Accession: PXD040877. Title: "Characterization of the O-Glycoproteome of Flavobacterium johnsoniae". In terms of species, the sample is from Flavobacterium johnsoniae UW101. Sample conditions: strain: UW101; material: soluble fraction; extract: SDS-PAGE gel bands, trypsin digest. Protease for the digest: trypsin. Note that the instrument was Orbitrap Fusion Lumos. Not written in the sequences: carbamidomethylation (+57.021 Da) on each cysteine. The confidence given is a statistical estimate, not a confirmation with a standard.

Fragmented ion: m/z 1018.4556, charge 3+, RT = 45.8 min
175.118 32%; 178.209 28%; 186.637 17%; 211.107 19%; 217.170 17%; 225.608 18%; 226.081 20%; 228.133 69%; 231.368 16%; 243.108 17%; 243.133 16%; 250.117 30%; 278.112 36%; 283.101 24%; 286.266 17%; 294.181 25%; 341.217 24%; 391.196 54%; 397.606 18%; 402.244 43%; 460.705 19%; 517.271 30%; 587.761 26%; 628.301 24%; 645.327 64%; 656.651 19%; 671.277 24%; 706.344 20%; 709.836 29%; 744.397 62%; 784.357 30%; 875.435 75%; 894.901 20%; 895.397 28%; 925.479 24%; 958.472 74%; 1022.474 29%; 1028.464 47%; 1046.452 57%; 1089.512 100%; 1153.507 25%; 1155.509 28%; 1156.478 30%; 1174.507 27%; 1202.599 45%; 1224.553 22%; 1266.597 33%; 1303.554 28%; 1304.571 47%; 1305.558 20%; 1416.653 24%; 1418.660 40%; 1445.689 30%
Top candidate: FPGHTDYLDQELEGNALMM[Oxidation]MVQDNLR, 95%
Mods: oxidation on M19; Molecular formula: C130H201N35O44S3; Calculated mass: 3052.3729 Da; Error: -9.1 ppm; Cleavages seen: 13 of 25; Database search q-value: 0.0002; Protein match: 4-hydroxythreonine-4-phosphate dehydrogenase (Fjoh_0649, A5FM92); Position in protein: 137-162; Species: Flavobacterium johnsoniae; Neutral mass: 3052.345 Da
Peak annotations: 175.118 (y1), 402.244 (y3), 517.271 (y4), 645.327 (y5), 744.397 (y6), 875.435 (y7), 1022.474 (y8), 1153.507 (y9), 1266.597 (y10), 1046.452 (b9), 1174.507 (b10), 587.761 (b10++), 1303.554 (b11), 1416.653 (b12), 1155.509 (b20++), 628.301 (y5-NH3), 958.472 (y8-CH4SO), 1089.512 (y9-CH4SO), 1202.599 (y10-CH4SO), 243.108 (GNA internal), 671.277 (PGHTDY internal)